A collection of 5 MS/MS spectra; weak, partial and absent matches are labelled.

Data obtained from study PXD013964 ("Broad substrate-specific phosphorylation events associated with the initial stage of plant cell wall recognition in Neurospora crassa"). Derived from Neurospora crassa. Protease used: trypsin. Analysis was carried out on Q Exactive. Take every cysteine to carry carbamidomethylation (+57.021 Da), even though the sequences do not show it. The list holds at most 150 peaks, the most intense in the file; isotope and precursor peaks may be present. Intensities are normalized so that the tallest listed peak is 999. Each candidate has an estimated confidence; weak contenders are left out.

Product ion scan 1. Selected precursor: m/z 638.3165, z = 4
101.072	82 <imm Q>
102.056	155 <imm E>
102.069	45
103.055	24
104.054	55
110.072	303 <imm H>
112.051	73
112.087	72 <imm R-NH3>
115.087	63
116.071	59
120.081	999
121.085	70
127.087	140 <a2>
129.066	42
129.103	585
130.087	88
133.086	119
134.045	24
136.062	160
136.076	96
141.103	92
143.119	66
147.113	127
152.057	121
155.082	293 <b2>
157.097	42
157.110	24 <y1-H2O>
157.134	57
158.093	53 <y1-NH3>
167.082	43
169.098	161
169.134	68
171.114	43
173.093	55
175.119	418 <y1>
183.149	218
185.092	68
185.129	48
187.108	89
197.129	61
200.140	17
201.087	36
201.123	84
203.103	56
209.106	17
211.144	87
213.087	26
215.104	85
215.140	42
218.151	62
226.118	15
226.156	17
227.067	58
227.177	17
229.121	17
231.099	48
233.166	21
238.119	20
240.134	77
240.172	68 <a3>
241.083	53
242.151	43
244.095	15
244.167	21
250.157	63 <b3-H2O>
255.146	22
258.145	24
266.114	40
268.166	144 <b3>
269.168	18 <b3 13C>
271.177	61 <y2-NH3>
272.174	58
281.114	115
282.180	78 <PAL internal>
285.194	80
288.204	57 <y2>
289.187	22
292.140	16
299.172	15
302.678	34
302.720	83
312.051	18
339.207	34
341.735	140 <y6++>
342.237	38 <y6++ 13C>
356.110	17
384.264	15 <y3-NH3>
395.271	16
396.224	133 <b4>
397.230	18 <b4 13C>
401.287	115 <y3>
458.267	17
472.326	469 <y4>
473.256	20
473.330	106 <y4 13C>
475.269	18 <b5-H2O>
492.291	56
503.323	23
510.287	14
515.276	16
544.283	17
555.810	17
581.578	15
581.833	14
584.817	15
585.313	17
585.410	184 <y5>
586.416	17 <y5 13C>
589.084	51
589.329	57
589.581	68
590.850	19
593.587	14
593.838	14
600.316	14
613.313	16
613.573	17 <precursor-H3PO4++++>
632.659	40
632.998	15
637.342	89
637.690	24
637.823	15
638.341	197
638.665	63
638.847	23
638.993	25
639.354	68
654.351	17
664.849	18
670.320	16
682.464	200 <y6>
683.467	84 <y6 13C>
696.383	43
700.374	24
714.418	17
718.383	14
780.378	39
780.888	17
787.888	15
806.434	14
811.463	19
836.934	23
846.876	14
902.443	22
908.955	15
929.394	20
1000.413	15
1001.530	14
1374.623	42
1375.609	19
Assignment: GPLQPALLDAHS[Phospho]DVEEDPLALLR as its M+1 isotope [strong]

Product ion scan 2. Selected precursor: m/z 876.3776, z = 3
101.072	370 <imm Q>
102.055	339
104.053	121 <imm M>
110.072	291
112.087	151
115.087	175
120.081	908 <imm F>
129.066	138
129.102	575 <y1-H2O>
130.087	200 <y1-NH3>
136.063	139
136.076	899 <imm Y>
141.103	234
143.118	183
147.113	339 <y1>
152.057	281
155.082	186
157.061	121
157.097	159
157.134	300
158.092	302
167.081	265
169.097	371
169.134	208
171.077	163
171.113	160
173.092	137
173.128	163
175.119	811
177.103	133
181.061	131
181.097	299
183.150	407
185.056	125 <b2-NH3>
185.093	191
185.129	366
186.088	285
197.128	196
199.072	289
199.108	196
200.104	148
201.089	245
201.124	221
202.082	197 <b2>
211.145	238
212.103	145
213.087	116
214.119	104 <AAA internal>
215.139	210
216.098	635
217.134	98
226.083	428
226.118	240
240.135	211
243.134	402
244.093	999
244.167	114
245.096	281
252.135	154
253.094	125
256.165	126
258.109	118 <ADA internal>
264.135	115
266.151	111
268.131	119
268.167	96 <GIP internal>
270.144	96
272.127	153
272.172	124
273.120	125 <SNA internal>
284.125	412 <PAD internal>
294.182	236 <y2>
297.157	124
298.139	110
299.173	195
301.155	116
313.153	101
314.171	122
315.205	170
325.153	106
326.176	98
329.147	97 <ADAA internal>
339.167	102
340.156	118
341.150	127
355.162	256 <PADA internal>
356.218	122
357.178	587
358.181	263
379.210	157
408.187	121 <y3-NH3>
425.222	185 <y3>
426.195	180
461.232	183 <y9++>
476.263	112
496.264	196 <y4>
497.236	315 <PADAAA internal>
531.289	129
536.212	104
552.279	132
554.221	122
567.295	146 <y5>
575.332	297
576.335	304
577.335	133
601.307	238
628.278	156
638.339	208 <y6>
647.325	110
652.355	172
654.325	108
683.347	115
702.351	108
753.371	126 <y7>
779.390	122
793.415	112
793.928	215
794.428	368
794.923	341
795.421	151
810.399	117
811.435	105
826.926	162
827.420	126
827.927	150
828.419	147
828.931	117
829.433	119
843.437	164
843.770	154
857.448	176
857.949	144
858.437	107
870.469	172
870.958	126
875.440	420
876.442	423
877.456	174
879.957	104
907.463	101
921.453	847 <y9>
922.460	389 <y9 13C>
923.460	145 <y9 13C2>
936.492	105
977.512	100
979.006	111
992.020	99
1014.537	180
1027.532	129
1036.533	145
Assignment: NSSDS[Phospho]VSSNAAQYGSGIPADAAAMFK as its M+1 isotope [very weak]; else NSSDSVSSNAAQYGS[Phospho]GIPADAAAMFK as its M+1 isotope [very weak]; else NSS[Phospho]DSVSSNAAQYGSGIPADAAAMFK as its M+1 isotope [very weak]; else NSSDSVS[Phospho]SNAAQYGSGIPADAAAMFK as its M+1 isotope [very weak]
The doubt is over which residue is modified.

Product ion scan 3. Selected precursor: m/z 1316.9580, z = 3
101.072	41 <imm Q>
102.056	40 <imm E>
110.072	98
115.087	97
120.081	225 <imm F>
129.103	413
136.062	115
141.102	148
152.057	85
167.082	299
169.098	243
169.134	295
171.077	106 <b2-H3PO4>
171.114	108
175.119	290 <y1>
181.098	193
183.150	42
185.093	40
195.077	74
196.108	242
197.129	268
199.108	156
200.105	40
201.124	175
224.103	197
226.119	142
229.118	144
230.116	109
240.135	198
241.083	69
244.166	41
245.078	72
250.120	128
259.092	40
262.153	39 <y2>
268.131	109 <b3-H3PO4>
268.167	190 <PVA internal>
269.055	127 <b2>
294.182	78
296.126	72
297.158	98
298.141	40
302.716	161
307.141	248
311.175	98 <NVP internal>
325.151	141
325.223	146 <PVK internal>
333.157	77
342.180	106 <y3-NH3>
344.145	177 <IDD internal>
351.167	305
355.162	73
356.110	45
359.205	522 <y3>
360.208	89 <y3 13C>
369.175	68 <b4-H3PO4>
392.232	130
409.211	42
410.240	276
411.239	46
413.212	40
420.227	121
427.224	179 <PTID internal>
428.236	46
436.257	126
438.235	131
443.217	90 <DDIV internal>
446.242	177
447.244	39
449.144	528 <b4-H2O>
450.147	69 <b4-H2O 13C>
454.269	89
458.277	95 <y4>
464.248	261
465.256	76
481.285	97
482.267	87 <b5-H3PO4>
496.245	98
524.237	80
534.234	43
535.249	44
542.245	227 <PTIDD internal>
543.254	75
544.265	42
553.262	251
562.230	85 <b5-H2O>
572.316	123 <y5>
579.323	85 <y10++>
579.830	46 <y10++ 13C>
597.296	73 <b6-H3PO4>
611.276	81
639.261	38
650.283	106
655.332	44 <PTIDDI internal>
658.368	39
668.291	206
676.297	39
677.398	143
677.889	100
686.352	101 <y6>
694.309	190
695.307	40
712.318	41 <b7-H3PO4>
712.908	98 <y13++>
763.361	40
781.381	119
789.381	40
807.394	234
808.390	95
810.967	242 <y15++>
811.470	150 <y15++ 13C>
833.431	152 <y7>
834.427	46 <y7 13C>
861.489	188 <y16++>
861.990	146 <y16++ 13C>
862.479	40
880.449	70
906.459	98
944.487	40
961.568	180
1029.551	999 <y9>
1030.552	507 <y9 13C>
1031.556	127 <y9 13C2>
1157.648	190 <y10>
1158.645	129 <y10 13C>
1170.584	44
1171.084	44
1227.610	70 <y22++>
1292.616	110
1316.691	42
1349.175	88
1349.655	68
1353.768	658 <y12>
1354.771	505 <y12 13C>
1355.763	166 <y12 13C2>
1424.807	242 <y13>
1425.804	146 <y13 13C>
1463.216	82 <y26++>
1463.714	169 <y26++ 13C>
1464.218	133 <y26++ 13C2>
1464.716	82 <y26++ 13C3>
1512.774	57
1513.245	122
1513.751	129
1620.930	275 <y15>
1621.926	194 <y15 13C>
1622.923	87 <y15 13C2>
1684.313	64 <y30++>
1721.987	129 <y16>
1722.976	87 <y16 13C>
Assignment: TS[Phospho]PTIDDIVTQLEDEEEDDTPVAPVKPVFNNVPSR as its M+2 isotope [strong]

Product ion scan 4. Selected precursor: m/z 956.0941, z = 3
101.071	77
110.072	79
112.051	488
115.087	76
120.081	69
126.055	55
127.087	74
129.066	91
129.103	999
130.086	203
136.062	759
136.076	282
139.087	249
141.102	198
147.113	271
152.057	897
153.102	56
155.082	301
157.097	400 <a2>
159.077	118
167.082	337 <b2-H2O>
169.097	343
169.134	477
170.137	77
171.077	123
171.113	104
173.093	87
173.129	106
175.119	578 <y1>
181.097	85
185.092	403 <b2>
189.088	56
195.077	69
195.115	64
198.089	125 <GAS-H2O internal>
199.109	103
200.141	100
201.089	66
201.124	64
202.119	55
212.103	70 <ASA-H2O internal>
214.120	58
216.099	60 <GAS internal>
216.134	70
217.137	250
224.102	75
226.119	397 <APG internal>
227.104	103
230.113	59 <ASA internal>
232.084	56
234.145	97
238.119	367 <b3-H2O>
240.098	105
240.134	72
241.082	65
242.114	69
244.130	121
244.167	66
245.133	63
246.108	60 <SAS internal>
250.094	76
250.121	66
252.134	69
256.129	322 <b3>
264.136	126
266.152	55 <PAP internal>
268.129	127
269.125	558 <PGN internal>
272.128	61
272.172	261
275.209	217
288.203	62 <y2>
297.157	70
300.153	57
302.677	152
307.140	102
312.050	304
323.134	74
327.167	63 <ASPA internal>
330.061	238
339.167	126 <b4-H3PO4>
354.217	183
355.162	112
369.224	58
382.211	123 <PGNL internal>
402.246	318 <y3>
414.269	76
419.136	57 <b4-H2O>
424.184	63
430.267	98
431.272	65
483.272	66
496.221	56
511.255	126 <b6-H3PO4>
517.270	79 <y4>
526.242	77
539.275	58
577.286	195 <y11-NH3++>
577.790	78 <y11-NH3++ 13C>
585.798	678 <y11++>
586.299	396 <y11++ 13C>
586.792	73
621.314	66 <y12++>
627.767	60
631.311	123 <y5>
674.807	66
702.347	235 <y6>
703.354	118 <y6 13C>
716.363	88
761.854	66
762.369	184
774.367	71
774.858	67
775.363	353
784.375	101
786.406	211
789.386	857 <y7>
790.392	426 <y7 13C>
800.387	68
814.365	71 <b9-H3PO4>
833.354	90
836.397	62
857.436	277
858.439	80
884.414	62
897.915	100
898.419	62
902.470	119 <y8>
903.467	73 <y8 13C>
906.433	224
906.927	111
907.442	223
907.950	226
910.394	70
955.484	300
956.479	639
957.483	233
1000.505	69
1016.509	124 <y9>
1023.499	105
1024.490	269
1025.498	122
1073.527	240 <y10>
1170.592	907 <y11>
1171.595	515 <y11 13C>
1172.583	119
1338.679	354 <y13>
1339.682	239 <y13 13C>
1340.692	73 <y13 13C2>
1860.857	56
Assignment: PSAT[Phospho]TASTN[Deamidated]GANGASASPAPGNLSANDNIR as its M+1 isotope [weak]; else PSAT[Phospho]TASTNGAN[Deamidated]GASASPAPGNLSANDNIR as its M+1 isotope [very weak]

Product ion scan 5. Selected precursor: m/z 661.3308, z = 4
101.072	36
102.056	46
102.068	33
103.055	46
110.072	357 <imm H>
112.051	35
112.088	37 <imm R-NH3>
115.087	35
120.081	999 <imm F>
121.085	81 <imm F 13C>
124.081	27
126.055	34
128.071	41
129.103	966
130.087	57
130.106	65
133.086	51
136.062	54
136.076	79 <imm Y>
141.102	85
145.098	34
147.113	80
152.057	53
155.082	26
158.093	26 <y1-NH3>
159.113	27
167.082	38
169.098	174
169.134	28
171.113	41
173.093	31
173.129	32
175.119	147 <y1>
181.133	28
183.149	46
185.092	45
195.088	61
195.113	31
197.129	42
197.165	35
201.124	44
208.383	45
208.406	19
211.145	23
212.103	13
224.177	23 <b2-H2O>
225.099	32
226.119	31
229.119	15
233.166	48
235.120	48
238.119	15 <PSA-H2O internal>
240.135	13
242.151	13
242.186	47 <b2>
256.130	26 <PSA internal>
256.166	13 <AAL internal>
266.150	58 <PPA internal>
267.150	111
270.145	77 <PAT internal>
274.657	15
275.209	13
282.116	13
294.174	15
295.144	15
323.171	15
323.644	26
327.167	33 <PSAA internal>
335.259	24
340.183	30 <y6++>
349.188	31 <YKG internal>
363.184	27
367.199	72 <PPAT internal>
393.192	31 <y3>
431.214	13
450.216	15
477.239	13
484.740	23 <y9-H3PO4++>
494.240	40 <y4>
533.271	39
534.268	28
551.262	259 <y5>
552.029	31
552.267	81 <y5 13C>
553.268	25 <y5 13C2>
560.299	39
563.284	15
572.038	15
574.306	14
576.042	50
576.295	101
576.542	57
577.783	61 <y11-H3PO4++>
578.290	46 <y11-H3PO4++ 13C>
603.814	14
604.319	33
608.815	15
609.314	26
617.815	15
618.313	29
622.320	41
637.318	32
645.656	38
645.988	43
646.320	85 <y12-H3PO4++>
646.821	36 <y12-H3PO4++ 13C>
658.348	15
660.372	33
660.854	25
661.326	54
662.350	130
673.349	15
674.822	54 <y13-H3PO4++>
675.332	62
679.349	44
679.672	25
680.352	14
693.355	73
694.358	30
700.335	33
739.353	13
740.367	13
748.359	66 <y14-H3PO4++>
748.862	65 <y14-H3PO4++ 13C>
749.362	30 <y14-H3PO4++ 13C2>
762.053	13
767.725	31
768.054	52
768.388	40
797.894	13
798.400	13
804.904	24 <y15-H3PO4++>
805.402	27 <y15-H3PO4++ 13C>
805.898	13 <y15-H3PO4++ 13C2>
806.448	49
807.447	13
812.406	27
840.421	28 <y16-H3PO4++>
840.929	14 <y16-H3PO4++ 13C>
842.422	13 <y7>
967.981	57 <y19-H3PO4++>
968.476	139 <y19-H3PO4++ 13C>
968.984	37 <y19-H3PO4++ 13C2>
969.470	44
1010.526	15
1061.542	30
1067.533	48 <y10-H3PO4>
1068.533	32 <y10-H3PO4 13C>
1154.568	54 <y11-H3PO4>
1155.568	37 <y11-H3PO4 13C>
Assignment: KIPPATPSAALFGHSVGS[Phospho]YKGTSMR as its M+2 isotope [strong]